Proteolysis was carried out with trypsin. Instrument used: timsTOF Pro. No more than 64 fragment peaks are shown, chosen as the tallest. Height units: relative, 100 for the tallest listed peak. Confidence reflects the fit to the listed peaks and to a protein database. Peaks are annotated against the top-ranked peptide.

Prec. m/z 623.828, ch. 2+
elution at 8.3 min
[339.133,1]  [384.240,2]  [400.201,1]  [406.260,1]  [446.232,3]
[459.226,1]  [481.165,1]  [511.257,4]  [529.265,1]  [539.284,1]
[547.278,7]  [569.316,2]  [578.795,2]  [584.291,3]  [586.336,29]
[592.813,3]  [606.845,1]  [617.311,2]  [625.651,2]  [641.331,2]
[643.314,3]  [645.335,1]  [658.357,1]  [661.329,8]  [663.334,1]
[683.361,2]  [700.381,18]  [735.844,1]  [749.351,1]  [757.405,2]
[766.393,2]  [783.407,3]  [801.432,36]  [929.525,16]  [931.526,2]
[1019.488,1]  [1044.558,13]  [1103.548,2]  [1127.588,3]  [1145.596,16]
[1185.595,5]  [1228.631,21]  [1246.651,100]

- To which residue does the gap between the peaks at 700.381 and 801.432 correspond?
  That is a gap of 101.051, so it matches threonine (T) (residue mass 101.048).

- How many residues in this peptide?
  Length: 11 residues.

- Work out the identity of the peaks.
  586.336 y5
700.381 y6 +N
801.432 y7 +T
929.525 y8 +K
1044.558 y9 +D
1145.596 y10 +T
446.232 b4
547.278 b5 +T
661.329 b6 +N
384.240 y3-H2O
569.316 y5-NH3
683.361 y6-NH3
1127.588 y10-H2O
529.265 b5-H2O
643.314 b6-H2O
1246.651 precursor
459.226 int DKTN

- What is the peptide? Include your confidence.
  TTDKTNPSNLR
Chance of being right: 0.99
Lower-ranked matches: nothing close